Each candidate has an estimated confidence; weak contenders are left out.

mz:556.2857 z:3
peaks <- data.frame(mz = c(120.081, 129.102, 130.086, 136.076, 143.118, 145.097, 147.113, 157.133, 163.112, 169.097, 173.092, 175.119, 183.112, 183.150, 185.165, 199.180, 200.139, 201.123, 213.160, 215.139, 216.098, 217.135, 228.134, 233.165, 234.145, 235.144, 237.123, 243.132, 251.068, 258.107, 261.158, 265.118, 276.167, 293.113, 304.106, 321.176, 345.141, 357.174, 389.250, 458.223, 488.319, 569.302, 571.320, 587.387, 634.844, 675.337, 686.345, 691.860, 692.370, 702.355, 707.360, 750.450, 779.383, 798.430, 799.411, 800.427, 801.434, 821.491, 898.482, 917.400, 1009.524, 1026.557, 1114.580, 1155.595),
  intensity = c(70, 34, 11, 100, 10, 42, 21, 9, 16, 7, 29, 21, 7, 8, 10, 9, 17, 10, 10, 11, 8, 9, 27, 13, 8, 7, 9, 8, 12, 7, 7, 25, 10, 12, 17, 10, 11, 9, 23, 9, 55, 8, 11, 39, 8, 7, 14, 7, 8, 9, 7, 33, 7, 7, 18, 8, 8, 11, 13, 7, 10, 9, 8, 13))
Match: TDQIMADAAYVVLTR (prob. 99%)
Molecular formula: C72H119N19O24S
Precursor mass error: -2.6 ppm
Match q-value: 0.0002
Measured neutral mass: 1665.835 Da
Residues whose order the peaks leave open: T1-Q3, M5-A8
Fragment ions: 136.076 [Imm-Y]; 175.119 [y1]; 258.107 [int. ADA]; 276.167 [y2]; 345.141 [b3]; 357.174 [int. DQI]; 389.250 [y3]; 458.223 [b4]; 488.319 [y4]; 587.387 [y5]; 750.450 [y6]; 821.491 [y7]; 917.400 [b9]

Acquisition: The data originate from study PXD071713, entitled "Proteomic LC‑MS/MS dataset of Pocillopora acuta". Species of origin: Pocillopora acuta. Sample details: material: whole larvae (pool of 10); time: stage 4 settler. Enzyme: trypsin. Recorded with HCD fragmentation (instrument: Q Exactive HF).